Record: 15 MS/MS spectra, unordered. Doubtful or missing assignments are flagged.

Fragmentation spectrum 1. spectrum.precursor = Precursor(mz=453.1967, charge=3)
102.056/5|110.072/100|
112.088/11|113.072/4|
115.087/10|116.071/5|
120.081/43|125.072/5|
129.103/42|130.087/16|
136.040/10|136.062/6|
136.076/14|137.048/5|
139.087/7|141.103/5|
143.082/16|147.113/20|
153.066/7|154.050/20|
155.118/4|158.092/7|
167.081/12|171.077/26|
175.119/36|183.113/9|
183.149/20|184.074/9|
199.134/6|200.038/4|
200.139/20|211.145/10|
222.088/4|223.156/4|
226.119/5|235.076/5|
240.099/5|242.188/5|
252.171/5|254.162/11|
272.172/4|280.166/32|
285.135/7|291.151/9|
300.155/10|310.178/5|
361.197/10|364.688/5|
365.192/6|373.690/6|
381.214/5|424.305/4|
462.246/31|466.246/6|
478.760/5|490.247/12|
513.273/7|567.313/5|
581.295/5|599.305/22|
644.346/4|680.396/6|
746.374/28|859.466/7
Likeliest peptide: SM[+15.9949]S[+79.9663]PLFHTWR
Probability correct: 0.98
Backbone bonds with an ion: 8 of 9
Measured neutral mass: 1356.568 Da
Peak identities:
175.119 → y(1)
361.197 → y(2)
462.246 → y(3)
599.305 → y(4)
300.155 → y(4)++
746.374 → y(5)
373.690 → y(5)++
859.466 → y(6)
478.760 → y(7)++
235.076 → b(2)
158.092 → y(1)-NH3
581.295 → y(4)-H2O
291.151 → y(4)-H2O++
364.688 → y(5)-H2O++
513.273 → y(8)-H3PO4++
171.077 → b(2)-CH4SO
183.149 → int. PL-CO
211.145 → int. PL
285.135 → int. FH
110.072 → H immonium
112.088 → R-NH3 immonium
120.081 → F immonium

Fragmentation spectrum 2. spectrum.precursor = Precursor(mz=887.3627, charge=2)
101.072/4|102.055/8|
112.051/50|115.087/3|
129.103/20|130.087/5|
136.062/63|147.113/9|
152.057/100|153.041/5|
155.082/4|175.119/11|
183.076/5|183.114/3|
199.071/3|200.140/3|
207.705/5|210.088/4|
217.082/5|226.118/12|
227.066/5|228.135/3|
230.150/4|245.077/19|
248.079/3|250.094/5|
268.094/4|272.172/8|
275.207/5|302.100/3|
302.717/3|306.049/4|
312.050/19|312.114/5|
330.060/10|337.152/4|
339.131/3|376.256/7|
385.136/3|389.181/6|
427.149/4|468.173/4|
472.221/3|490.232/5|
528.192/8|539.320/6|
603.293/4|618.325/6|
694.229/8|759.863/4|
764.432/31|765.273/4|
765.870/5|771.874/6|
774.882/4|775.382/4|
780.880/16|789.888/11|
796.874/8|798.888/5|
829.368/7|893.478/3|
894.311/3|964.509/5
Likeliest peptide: [-17.0265]-QAEDTS[+79.9663]DAEPQYTKK
Probability correct: 0.85
Also possible: [-17.0265]-QAEDT[+79.9663]SDAEPQYTKK (0.15)
The site of the modification is ambiguous.
Backbone bonds with an ion: 11 of 14
Measured neutral mass: 1772.711 Da
Peak identities (first sequence):
147.113 → y(1)
275.207 → y(2)
376.256 → y(3)
539.320 → y(4)
764.432 → y(6)
893.478 → y(7)
964.509 → y(8)
183.076 → b(2)
312.114 → b(3)
427.149 → b(4)
528.192 → b(5)
129.103 → y(1)-H2O
130.087 → y(1)-NH3
155.082 → a(2)
101.072 → Q immonium
102.055 → E immonium

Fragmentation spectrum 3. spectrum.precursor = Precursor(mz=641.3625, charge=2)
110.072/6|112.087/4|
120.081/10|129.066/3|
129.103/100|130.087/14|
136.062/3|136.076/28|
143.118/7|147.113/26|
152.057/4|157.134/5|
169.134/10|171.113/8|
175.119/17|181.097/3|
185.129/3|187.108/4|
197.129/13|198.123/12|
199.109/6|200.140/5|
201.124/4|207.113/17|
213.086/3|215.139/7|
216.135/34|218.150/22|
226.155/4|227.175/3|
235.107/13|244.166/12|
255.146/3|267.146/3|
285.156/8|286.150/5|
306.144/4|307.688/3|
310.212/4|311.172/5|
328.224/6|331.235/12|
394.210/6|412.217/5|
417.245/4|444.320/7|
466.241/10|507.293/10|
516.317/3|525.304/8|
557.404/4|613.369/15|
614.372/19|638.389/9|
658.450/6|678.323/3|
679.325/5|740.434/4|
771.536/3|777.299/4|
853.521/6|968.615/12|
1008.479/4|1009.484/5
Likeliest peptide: SKS[+79.9663]QLTLLLAK
Probability correct: 0.98
Backbone bonds with an ion: 8 of 10
Measured neutral mass: 1280.710 Da
Peak identities:
147.113 → y(1)
218.150 → y(2)
331.235 → y(3)
444.320 → y(4)
557.404 → y(5)
658.450 → y(6)
771.536 → y(7)
216.135 → b(2)
129.103 → y(1)-H2O
130.087 → y(1)-NH3
200.140 → y(2)-H2O
201.124 → y(2)-NH3
968.615 → y(9)-H3PO4
198.123 → b(2)-H2O
199.109 → b(2)-NH3
285.156 → b(3)-H3PO4
740.434 → b(7)-H3PO4
853.521 → b(8)-H3PO4
310.212 → int. LTL-H2O
328.224 → int. LTL

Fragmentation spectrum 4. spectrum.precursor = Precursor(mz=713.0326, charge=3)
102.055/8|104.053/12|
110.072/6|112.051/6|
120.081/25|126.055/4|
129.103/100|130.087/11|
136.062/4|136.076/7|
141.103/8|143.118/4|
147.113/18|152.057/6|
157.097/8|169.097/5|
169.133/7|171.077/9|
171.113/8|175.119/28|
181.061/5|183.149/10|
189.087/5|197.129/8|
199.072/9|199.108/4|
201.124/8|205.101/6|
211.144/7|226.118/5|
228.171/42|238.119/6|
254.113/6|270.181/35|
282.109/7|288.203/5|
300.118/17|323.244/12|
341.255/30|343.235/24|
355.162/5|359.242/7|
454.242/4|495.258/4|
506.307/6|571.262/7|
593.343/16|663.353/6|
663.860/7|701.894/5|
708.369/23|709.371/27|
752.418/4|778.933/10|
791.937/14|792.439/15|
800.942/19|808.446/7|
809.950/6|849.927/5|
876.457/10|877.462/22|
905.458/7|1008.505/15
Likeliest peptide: VKIPTGPAATSRPVS[+79.9663]T[+79.9663]APVK
Probability correct: 0.20
Also possible: VKIPTGPAATS[+79.9663]RPVS[+79.9663]TAPVK (0.15); VKIPTGPAAT[+79.9663]S[+79.9663]RPVSTAPVK (0.15); VKIPTGPAATS[+79.9663]RPVST[+79.9663]APVK (0.10)
The site of the modification is ambiguous.
Measured neutral mass: 2136.076 Da
Peak identities (first sequence):
147.113 → y(1)
343.235 → y(3)
228.171 → b(2)
341.255 → b(3)
270.181 → b(5)++
129.103 → y(1)-H2O
130.087 → y(1)-NH3
849.927 → y(17)-H3PO4++
211.144 → b(2)-NH3
323.244 → b(3)-H2O
226.118 → int. GPA
495.258 → int. PTGPAA

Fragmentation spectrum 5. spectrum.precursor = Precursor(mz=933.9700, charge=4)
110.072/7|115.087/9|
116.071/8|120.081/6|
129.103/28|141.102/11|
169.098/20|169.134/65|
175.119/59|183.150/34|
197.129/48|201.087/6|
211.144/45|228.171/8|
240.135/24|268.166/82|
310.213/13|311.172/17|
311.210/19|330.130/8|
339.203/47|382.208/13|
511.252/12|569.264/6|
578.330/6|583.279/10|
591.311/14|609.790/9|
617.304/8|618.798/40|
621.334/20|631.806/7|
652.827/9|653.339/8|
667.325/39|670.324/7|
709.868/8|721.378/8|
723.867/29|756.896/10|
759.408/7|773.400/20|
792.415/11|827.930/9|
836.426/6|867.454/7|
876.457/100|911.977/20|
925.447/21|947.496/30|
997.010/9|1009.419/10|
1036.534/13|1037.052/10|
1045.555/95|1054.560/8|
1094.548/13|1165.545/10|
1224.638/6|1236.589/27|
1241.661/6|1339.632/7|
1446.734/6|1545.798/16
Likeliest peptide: VKGDLGHEAEEAPLVPVAAPAAAAEPAASRVS[+79.9663]STLDR
Probability correct: 0.75
Also possible: VKGDLGHEAEEAPLVPVAAPAAAAEPAAS[+79.9663]RVSSTLDR (0.20)
The site of the modification is ambiguous.
Measured neutral mass: 3731.851 Da
Peak identities (first sequence):
175.119 → y(1)
591.311 → y(5)
1339.632 → y(12)
670.324 → y(12)++
925.447 → y(18)++
617.304 → y(18)+++
1094.548 → y(22)++
228.171 → b(2)
836.426 → b(8)
1165.545 → b(11)
583.279 → b(11)++
1236.589 → b(12)
618.798 → b(12)++
667.325 → b(13)++
1446.734 → b(14)
723.867 → b(14)++
1545.798 → b(15)
773.400 → b(15)++
759.408 → y(7)-H3PO4
1241.661 → y(12)-H3PO4
621.334 → y(12)-H3PO4++
721.378 → y(14)-H3PO4++
756.896 → y(15)-H3PO4++
792.415 → y(16)-H3PO4++
827.930 → y(17)-H3PO4++
876.457 → y(18)-H3PO4++
911.977 → y(19)-H3PO4++
947.496 → y(20)-H3PO4++
1045.555 → y(22)-H3PO4++
211.144 → b(2)-NH3
268.166 → b(3)-NH3
382.208 → b(4)-H2O
609.790 → b(12)-H2O++
141.102 → int. AP-CO
169.098 → int. AP
169.134 → int. VP-CO
197.129 → int. VP
201.087 → int. EA
240.135 → int. AAP
310.213 → int. PLV
311.172 → int. AAPA
330.130 → int. EAE
339.203 → int. PVAA
511.252 → int. PAAAAE
110.072 → H immonium

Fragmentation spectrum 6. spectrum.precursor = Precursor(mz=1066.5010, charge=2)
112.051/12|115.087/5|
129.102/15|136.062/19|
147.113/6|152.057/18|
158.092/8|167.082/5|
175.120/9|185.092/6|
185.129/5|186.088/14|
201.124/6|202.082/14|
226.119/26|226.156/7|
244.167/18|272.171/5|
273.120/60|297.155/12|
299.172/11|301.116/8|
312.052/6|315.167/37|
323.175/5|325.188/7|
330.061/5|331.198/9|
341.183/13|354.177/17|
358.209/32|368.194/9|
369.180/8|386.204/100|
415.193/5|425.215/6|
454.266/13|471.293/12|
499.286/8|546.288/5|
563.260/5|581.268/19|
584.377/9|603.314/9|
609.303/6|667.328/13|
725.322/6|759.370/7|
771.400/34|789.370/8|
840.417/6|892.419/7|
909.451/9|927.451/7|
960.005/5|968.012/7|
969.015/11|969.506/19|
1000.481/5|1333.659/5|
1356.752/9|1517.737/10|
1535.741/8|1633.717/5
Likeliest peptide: ISNAIPSPQQASS[+79.9663]PAGSQSPK
Probability correct: 0.85
Also possible: ISNAIPSPQQAS[+79.9663]SPAGSQSPK (0.10)
The site of the modification is ambiguous.
Backbone bonds with an ion: 11 of 20
Measured neutral mass: 2130.987 Da
Peak identities (first sequence):
147.113 → y(1)
244.167 → y(2)
331.198 → y(3)
546.288 → y(5)
603.314 → y(6)
771.400 → y(8)
725.322 → y(14)++
1633.717 → y(16)
201.124 → b(2)
315.167 → b(3)
386.204 → b(4)
499.286 → b(5)
129.102 → y(1)-H2O
226.156 → y(2)-H2O
840.417 → y(9)-H3PO4
927.451 → y(10)-H3PO4
1535.741 → y(16)-H3PO4
297.155 → b(3)-H2O
368.194 → b(4)-H2O
369.180 → b(4)-NH3
358.209 → a(4)
471.293 → a(5)
226.119 → int. PAG
273.120 → int. SNA
299.172 → int. NAI
354.177 → int. PQQ
415.193 → int. QQAS
425.215 → int. PQQA
609.303 → int. PSPQQA

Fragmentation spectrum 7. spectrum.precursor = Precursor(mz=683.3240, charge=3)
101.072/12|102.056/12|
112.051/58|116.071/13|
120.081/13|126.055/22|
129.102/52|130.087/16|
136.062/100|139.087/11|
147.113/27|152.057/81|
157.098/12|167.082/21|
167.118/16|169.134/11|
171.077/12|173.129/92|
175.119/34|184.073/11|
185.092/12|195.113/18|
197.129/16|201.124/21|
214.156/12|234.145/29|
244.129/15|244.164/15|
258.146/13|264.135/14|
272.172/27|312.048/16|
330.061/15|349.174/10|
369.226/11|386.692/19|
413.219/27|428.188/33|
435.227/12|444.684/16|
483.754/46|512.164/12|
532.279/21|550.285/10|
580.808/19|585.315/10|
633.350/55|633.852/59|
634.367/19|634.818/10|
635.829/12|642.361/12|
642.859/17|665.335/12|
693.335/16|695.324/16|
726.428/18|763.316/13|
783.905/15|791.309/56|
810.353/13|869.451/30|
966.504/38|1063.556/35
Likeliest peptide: DRSS[+79.9663]PPAPPPPPSAGSTPPR
Probability correct: 0.70
Also possible: DRS[+79.9663]SPPAPPPPPSAGSTPPR (0.15)
The site of the modification is ambiguous.
Measured neutral mass: 2046.950 Da
Peak identities (first sequence):
175.119 → y(1)
272.172 → y(2)
369.226 → y(3)
869.451 → y(9)
435.227 → y(9)++
966.504 → y(10)
483.754 → y(10)++
1063.556 → y(11)
532.279 → y(11)++
580.808 → y(12)++
791.309 → b(7)
444.684 → b(8)++
428.188 → b(4)-H3PO4
693.335 → b(7)-H3PO4
763.316 → a(7)

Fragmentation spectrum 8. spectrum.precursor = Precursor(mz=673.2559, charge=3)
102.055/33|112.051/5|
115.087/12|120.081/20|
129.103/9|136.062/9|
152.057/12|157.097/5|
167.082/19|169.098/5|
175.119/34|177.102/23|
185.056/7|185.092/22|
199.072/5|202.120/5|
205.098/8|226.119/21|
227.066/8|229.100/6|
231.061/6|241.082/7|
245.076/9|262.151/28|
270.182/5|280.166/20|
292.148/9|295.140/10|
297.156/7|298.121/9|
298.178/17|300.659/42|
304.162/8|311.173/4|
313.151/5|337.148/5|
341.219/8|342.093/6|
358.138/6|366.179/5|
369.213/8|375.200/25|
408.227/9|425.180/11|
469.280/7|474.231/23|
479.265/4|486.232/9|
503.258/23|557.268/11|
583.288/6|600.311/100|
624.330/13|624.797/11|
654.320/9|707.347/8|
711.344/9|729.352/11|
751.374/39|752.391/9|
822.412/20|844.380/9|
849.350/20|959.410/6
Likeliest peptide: GFSNS[+79.9663]PMEEDDEPQAER
Probability correct: 0.90
Also possible: GFS[+79.9663]NSPMEEDDEPQAER (0.10)
The site of the modification is ambiguous.
Backbone bonds with an ion: 9 of 16
Measured neutral mass: 2016.746 Da
Peak identities (first sequence):
175.119 → y(1)
304.162 → y(2)
375.200 → y(3)
503.258 → y(4)
600.311 → y(5)
300.659 → y(5)++
729.352 → y(6)
844.380 → y(7)
959.410 → y(8)
205.098 → b(2)
486.232 → y(4)-NH3
583.288 → y(5)-NH3
292.148 → y(5)-NH3++
711.344 → y(6)-H2O
177.102 → a(2)
297.156 → int. PQA
102.055 → E immonium
120.081 → F immonium

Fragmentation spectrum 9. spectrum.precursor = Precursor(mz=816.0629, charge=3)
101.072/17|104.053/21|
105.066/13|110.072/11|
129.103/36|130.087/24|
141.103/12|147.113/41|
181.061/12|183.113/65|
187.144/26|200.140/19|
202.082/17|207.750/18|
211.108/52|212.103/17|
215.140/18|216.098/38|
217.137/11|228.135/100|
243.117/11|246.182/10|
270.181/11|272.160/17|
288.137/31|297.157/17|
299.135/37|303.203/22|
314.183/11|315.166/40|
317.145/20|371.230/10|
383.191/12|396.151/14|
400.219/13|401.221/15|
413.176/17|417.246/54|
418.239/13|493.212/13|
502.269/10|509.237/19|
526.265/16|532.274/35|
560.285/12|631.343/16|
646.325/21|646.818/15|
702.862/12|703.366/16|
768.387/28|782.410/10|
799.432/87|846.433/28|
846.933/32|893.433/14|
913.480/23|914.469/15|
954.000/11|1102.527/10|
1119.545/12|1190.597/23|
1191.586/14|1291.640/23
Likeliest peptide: LNSQTIGVMITAS[+79.9663]HNPAVDNGVK
Probability correct: 0.98
Backbone bonds with an ion: 10 of 22
Measured neutral mass: 2445.167 Da
Peak identities:
147.113 → y(1)
246.182 → y(2)
303.203 → y(3)
417.246 → y(4)
532.274 → y(5)
631.343 → y(6)
799.432 → y(8)
400.219 → y(8)++
913.480 → y(9)
228.135 → b(2)
315.166 → b(3)
129.103 → y(1)-H2O
130.087 → y(1)-NH3
782.410 → y(8)-NH3
1119.545 → y(11)-H3PO4
560.285 → y(11)-H3PO4++
1190.597 → y(12)-H3PO4
1291.640 → y(13)-H3PO4
646.325 → y(13)-H3PO4++
702.862 → y(14)-H3PO4++
768.387 → y(15)-H3PO4++
846.433 → y(17)-H3PO4++
211.108 → b(2)-NH3
297.157 → b(3)-H2O
526.265 → b(5)-H2O
200.140 → a(2)
187.144 → int. TI-CO
202.082 → int. NS
212.103 → int. NP
215.140 → int. TI
216.098 → int. SQ
270.181 → int. IGV
272.160 → int. TIG
288.137 → int. GVM
299.135 → int. SQT-H2O
317.145 → int. SQT
371.230 → int. TIGV
383.191 → int. PAVD
401.221 → int. IGVM
101.072 → Q immonium
104.053 → M immonium
110.072 → H immonium
703.366 → y(14)-H3PO4++ isotope
846.933 → y(17)-H3PO4++ isotope

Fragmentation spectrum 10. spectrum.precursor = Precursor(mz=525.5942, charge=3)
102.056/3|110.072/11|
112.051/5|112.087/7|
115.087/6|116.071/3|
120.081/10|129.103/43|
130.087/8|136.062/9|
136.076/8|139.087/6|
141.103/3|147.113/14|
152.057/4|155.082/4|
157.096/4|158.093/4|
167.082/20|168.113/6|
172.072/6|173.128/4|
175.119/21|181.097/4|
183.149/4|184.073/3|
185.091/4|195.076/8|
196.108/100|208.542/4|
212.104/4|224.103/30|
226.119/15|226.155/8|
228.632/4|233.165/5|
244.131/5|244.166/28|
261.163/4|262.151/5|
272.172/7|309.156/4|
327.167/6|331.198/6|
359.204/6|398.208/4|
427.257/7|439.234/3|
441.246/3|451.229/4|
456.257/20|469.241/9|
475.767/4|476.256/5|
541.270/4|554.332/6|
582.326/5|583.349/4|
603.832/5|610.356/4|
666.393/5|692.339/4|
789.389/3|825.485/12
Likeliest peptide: NGVIDRSS[+79.9663]PLPPSR
Probability correct: 0.85
Also possible: NGVIDRS[+79.9663]SPLPPSR (0.05)
The site of the modification is ambiguous.
Backbone bonds with an ion: 6 of 13
Measured neutral mass: 1573.761 Da
Peak identities (first sequence):
175.119 → y(1)
262.151 → y(2)
359.204 → y(3)
456.257 → y(4)
228.632 → y(4)++
666.393 → y(6)
172.072 → b(2)
158.093 → y(1)-NH3
439.234 → y(4)-NH3
603.832 → y(11)-H3PO4++
112.087 → R-NH3 immonium

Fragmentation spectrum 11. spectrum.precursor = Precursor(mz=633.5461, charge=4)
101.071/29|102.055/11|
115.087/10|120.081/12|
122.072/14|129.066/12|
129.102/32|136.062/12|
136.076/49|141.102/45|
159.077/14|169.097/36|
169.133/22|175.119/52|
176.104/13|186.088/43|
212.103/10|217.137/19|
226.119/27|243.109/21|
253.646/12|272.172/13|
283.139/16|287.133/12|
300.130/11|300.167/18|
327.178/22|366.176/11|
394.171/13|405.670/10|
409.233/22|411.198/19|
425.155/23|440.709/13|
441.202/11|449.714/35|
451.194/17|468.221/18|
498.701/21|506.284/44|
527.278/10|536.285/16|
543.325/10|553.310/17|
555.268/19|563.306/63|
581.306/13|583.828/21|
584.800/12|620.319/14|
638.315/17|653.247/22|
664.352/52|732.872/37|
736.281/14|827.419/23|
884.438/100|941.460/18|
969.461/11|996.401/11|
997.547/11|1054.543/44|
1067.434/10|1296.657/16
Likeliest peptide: SRT[+79.9663]PMTGQGAPAGGQGIGYTGPPHR
Probability correct: 0.80
Also possible: S[+79.9663]RTPMTGQGAPAGGQGIGYTGPPHR (0.20)
The site of the modification is ambiguous.
Measured neutral mass: 2530.155 Da
Peak identities (first sequence):
175.119 → y(1)
409.233 → y(3)
506.284 → y(4)
253.646 → y(4)++
563.306 → y(5)
664.352 → y(6)
827.419 → y(7)
884.438 → y(8)
1054.543 → y(10)
620.319 → y(12)++
1296.657 → y(13)
732.872 → y(15)++
425.155 → b(3)
653.247 → b(5)
996.401 → b(9)
498.701 → b(9)++
1067.434 → b(10)
327.178 → b(3)-H3PO4
555.268 → b(5)-H3PO4
736.281 → b(6)-H2O
449.714 → b(9)-H3PO4++
969.461 → b(10)-H3PO4
129.066 → int. GA
141.102 → int. AP-CO
159.077 → int. TG
169.097 → int. AP
186.088 → int. GQ
226.119 → int. GAP
243.109 → int. GQG
283.139 → int. PAGG
287.133 → int. TGQ
300.130 → int. GGQG
411.198 → int. PAGGQ
468.221 → int. PAGGQG
101.071 → Q immonium
136.076 → Y immonium

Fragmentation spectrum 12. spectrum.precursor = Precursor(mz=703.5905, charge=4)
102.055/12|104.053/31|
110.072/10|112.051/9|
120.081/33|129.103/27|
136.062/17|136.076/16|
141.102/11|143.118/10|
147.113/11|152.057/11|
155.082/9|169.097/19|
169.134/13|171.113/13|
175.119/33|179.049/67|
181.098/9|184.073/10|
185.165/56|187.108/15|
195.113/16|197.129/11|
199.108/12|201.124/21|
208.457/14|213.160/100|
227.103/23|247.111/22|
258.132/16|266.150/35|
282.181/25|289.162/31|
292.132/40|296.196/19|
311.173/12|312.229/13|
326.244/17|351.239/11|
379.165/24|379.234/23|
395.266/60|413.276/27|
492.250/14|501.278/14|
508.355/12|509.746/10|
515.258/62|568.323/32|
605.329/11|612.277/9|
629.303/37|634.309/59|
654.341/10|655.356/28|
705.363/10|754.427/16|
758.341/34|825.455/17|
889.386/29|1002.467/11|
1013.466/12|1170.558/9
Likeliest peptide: VLVANSGPVNVST[+79.9663]PEPPALMENPENR
Probability correct: 0.35
Also possible: VLVANSGPVNVS[+79.9663]TPEPPALMENPENR (0.25); VLVANS[+79.9663]GPVNVSTPEPPALMENPENR (0.25)
The site of the modification is ambiguous.
Measured neutral mass: 2810.333 Da
Peak identities (first sequence):
175.119 → y(1)
289.162 → y(2)
515.258 → y(4)
258.132 → y(4)++
629.303 → y(5)
758.341 → y(6)
889.386 → y(7)
1002.467 → y(8)
1170.558 → y(10)
634.309 → y(11)++
213.160 → b(2)
312.229 → b(3)
612.277 → y(5)-NH3
185.165 → a(2)
266.150 → int. PPA
282.181 → int. PAL
311.173 → int. PVN
379.234 → int. PPAL
605.329 → int. PEPPAL
102.055 → E immonium
104.053 → M immonium

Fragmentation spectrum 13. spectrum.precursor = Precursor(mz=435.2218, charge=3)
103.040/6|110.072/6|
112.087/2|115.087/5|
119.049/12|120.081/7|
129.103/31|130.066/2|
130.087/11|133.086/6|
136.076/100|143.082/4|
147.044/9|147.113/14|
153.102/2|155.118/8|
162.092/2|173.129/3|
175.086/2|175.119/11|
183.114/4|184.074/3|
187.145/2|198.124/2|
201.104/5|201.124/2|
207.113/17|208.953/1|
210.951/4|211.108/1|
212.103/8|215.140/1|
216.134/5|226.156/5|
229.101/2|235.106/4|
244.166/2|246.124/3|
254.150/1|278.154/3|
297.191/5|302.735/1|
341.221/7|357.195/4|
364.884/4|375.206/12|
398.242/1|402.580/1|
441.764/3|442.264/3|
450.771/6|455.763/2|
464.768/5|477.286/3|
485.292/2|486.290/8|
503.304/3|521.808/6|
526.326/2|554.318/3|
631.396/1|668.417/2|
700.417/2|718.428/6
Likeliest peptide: YAAS[+79.9663]ISKKPMK
Probability correct: 0.95
Backbone bonds with an ion: 7 of 10
Measured neutral mass: 1302.644 Da
Peak identities:
147.113 → y(1)
278.154 → y(2)
375.206 → y(3)
503.304 → y(4)
631.396 → y(5)
718.428 → y(6)
235.106 → b(2)
129.103 → y(1)-H2O
130.087 → y(1)-NH3
357.195 → y(3)-H2O
485.292 → y(4)-H2O
700.417 → y(6)-H2O
450.771 → y(8)-H3PO4++
486.290 → y(9)-H3PO4++
521.808 → y(10)-H3PO4++
464.768 → b(9)-H3PO4++
207.113 → a(2)
115.087 → int. AA-CO
143.082 → int. AA
173.129 → int. IS-CO
183.114 → int. IS-H2O
198.124 → int. SK-H2O
201.104 → int. PM-CO
201.124 → int. IS
216.134 → int. SK
226.156 → int. KP
229.101 → int. PM
136.076 → Y immonium

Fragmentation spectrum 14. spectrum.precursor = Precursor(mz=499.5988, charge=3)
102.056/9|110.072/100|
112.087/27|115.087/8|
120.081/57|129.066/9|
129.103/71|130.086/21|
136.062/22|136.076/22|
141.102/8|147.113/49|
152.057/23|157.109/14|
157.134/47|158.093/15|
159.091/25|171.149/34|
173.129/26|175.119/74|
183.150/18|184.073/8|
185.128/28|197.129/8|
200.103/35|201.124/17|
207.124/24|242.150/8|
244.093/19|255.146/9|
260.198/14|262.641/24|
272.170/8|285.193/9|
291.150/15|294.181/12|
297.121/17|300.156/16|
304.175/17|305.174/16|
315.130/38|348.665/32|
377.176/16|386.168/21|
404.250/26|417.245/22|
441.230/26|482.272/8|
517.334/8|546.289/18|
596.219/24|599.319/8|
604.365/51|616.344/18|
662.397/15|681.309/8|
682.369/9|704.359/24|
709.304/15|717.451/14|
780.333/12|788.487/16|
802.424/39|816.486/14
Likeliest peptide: SRS[+79.9663]QGLALSLGSLK
Probability correct: 0.50
Also possible: S[+79.9663]RSQGLALSLGSLK (0.45)
The site of the modification is ambiguous.
Measured neutral mass: 1495.775 Da
Peak identities (first sequence):
147.113 → y(1)
260.198 → y(2)
404.250 → y(4)
517.334 → y(5)
604.365 → y(6)
717.451 → y(7)
788.487 → y(8)
596.219 → b(5)
709.304 → b(6)
780.333 → b(7)
129.103 → y(1)-H2O
130.086 → y(1)-NH3
682.369 → b(7)-H3PO4
681.309 → a(6)
112.087 → R-NH3 immonium

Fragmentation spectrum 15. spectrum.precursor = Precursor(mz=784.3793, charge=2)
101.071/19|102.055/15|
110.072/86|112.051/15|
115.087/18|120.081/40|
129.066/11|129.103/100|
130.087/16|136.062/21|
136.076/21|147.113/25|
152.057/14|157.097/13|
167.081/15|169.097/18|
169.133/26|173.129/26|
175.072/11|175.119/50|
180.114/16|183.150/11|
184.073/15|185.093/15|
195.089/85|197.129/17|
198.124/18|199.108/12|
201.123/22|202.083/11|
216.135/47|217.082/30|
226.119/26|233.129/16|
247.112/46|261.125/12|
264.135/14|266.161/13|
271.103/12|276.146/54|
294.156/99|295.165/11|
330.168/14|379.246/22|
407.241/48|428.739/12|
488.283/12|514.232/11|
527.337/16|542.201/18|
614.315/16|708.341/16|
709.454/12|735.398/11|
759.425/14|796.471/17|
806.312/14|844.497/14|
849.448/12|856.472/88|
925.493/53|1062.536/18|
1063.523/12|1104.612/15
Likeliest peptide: TDLSKS[+79.9663]PPC[+57.0215]LTIR
Probability correct: 0.98
Backbone bonds with an ion: 5 of 12
Measured neutral mass: 1566.744 Da
Peak identities:
175.119 → y(1)
759.425 → y(6)
856.472 → y(7)
428.739 → y(7)++
217.082 → b(2)
330.168 → b(3)
925.493 → y(8)-H3PO4
614.315 → b(6)-H3PO4
735.398 → p-H3PO4++

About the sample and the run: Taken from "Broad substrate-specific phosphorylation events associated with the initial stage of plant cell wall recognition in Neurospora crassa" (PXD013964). The sample was taken from Neurospora crassa. Proteins were cut into peptides with trypsin. Instrument: Q Exactive.